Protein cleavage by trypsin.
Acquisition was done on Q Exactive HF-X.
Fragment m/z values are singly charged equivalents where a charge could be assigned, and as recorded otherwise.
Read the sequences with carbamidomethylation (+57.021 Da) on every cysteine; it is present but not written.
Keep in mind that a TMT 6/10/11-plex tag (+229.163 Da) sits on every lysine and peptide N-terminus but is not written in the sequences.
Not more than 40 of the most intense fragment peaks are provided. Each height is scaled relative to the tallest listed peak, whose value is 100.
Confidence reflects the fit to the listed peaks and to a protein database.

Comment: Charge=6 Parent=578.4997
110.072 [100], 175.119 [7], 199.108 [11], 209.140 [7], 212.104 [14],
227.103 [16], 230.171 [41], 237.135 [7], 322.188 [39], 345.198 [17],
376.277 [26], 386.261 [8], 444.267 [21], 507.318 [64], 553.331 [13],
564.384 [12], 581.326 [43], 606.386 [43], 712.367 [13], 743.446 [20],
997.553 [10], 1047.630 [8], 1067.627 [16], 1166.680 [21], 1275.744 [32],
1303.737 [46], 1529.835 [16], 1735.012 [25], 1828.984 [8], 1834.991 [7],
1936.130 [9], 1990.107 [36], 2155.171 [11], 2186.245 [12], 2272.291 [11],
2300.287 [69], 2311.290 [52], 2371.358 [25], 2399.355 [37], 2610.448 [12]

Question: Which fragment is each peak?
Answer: y(1) 376.277, y(2) 507.318, y(3) 606.386, y(4) 743.446, y(7) 1067.627, b(1) 345.198, b(2) 444.267, b(3) 581.326, b(4) 712.367, b(6) 1166.680, b(7) 1303.737, b(9) 1529.835, b(12) 1828.984, b(13) 2186.245, b(14) 2300.287, b(15) 2399.355, b(17) 2610.448, y(11)-H2O 1735.012, a(3) 553.331, a(7) 1275.744, a(14) 2272.291, a(15) 2371.358, int. PE-CO 199.108, int. VH-CO 209.140, int. PN 212.104, int. PE 227.103, int. VH 237.135, immonium H 110.072, whole tag 230.171

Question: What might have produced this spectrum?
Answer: DVHMPKHPELADKNVPNLHVMK (secure, 99%)

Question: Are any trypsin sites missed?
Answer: Yes; the enzyme missed 2, after K6 and K13.

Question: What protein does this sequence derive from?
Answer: Putative ribosomal protein eS10-like (RPS10P5, Q9NQ39), residues 26 to 47; it is shared, with other genes numbering 1.

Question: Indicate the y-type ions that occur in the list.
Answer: y1, y2, y3, y4 and y7.

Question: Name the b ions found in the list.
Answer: b1, b2, b3, b4, b6, b7, b9, b12, b13, b14, b15 and b17.